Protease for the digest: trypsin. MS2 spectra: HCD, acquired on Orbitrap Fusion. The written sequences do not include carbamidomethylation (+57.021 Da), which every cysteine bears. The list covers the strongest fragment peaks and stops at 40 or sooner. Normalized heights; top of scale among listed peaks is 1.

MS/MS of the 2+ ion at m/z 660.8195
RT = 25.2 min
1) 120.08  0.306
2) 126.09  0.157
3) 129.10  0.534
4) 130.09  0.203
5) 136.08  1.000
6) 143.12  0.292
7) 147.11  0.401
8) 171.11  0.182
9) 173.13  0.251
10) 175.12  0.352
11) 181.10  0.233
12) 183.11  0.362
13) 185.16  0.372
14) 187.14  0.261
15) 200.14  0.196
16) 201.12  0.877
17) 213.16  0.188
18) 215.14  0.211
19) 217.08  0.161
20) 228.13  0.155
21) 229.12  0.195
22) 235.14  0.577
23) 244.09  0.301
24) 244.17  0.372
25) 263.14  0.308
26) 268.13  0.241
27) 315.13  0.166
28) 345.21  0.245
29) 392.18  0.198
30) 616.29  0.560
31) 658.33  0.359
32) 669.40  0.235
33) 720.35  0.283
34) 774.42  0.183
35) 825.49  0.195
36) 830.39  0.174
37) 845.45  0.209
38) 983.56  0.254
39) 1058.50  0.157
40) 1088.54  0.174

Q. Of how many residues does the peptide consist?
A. Residue count: 11.

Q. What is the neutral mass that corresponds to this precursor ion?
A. Mass (neutral) 1319.624 Da, computed as (m/z − 1.00728) × 2.

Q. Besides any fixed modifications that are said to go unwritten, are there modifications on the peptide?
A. No, there is none to report.

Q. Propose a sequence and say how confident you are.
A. VYEVVDPENEK
Certainty: 99%

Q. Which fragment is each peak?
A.
ion	m/z
y1-H2O	129.10
y1-NH3	130.09
immonium Y	136.08
y1	147.11
a2	235.14
b2	263.14
b3	392.18
y5	616.29
y7	830.39
y9	1058.50